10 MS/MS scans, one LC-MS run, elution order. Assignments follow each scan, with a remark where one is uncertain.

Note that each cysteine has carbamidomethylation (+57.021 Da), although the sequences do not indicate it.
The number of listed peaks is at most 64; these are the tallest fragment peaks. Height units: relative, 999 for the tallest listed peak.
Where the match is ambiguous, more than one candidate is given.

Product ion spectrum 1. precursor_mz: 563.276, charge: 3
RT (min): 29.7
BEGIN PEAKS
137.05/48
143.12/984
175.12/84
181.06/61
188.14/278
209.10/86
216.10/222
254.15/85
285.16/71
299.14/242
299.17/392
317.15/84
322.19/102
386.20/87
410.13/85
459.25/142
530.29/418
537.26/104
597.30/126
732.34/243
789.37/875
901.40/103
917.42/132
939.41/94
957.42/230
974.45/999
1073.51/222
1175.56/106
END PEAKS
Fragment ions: no assignments
ID: unidentified

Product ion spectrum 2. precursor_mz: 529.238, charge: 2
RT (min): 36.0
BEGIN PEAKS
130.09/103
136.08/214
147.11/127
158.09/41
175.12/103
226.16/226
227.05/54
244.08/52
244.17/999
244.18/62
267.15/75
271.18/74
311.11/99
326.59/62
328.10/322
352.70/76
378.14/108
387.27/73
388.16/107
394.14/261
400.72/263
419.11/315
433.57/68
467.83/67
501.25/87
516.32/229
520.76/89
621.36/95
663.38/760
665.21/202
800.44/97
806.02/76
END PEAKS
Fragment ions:
244.17 y2
419.11 b3-H2O
226.16 y2-H2O
136.08 imm Y
147.11 y1
130.09 y1-NH3
621.36 y5
ID: ECM[Oxidation]YTIPK
Confidence: good
Further peaks fit a co-eluting peptide: EEHFEVLR, charge 2, m/z 529.77; its peaks: y1 175.12, y3 387.27, y4 516.32, y5 663.38, y6 800.44

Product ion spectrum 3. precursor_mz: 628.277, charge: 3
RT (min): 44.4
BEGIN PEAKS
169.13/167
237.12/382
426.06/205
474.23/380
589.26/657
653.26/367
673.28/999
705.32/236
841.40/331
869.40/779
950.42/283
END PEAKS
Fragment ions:
673.28 b5
869.40 b7
589.26 y5-CH4SO
474.23 y4-CH4SO
653.26 y5
841.40 a7
950.42 y8-CH4SO
ID: EREEEPVFDVDSEM[Oxidation]R
Confidence: tentative

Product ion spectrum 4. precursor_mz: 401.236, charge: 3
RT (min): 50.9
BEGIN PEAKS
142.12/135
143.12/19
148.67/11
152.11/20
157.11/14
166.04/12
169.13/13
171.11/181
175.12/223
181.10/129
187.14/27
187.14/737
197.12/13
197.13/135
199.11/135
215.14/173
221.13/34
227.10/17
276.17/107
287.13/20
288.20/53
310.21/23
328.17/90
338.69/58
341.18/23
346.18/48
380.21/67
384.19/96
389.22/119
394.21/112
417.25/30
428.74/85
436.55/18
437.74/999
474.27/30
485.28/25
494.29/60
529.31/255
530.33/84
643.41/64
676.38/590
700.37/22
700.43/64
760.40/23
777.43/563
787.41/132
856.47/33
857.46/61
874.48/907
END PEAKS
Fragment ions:
437.74 y7++
874.48 y7
187.14 a2
676.38 y5
777.43 y6
529.31 y4
175.12 y1
171.11 int(PT-CO)
215.14 b2
199.11 int(PT)
197.13 b2-H2O
181.10 int(PT-H2O)
389.22 y6++
276.17 int(FK)
384.19 y3-NH3
328.17 int(PTF-H2O)
428.74 y7-H2O++
380.21 y6-H2O++
857.46 y7-NH3
494.29 y8++
338.69 y5++
346.18 int(PTF)
856.47 y7-H2O
474.27 int(PTFK)
485.28 y8-H2O++
760.40 y6-NH3
310.21 b3-H2O
287.13 y2-NH3
227.10 int(PE)
157.11 y1-H2O
ID: ITIPTFKPER
Confidence: firm

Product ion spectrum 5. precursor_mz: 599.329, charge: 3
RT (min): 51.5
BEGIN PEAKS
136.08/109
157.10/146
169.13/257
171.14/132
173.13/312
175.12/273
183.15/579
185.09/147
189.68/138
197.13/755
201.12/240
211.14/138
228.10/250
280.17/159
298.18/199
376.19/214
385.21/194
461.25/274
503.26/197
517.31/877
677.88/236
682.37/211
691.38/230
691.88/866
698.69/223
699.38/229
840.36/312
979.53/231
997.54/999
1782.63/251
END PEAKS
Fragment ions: no assignments
ID: no reliable match

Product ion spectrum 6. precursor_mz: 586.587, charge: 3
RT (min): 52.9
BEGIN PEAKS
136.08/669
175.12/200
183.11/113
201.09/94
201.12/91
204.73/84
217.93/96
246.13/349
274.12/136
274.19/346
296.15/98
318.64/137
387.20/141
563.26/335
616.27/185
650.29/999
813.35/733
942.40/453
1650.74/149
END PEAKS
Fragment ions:
650.29 y5
813.35 y6
136.08 imm Y
942.40 y7
246.13 a2
274.19 y2
563.26 y4
175.12 y1
616.27 b5
387.20 b3
274.12 b2
201.09 int(EA)
ID: CLLNDEAEYSCEVR
Confidence: firm

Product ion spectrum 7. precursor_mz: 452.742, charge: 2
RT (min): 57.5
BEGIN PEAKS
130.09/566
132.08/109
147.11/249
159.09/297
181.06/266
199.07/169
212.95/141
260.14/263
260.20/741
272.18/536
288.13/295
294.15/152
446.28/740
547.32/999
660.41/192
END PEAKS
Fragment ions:
547.32 y4
260.20 y2
446.28 y3
130.09 y1-NH3
159.09 imm W
288.13 int(TW)
260.14 int(TW-CO)
147.11 y1
660.41 y5
ID: EDLTWLK
Confidence: firm

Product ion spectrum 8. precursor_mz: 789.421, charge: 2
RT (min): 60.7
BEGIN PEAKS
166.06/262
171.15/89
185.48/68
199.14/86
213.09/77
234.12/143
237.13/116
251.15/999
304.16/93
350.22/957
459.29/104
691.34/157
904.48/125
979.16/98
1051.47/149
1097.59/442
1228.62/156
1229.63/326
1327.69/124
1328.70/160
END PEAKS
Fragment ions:
251.15 b2
350.22 b3
1097.59 y10
1328.70 y12 iso1
1228.62 y11
1327.69 y12
237.13 int(HV)
459.29 y4
213.09 int(PD)
ID: IHVMPDTPDILQAK
Confidence: good

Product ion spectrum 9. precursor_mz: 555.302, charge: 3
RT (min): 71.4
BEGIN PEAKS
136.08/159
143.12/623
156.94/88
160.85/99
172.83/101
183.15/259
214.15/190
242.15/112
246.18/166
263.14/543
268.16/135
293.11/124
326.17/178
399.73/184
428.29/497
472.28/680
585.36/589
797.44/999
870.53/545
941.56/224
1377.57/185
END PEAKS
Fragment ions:
797.44 y7
472.28 y4
585.36 y5
326.17 int(IPD)
246.18 y2
242.15 int(AIG)
ID: EAIGQGTPIPDLPEVK
Confidence: good

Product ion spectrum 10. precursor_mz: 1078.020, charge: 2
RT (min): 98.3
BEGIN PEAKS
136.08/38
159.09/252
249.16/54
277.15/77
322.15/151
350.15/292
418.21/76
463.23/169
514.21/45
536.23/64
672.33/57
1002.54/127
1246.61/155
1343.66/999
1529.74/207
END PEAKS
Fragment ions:
1343.66 y11
350.15 int(YW)
159.09 imm W
1529.74 y12
463.23 b3
1246.61 y10
322.15 int(YW-CO)
1002.54 y8
277.15 b2
536.23 int(WYW)
672.33 y11++
249.16 a2
136.08 imm Y
ID: IYWYWPEDNVCELVIR
Confidence: good

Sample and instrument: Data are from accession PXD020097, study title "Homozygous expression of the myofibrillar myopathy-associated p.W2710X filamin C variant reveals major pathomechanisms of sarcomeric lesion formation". Sample species: Mus musculus. Recorded for this sample: material: soleus muscle fiber sarcoplasm, laser-microdissected; extract: tryptic digest. The proteins underwent trypsin digestion. The mass spectrometer was Q Exactive.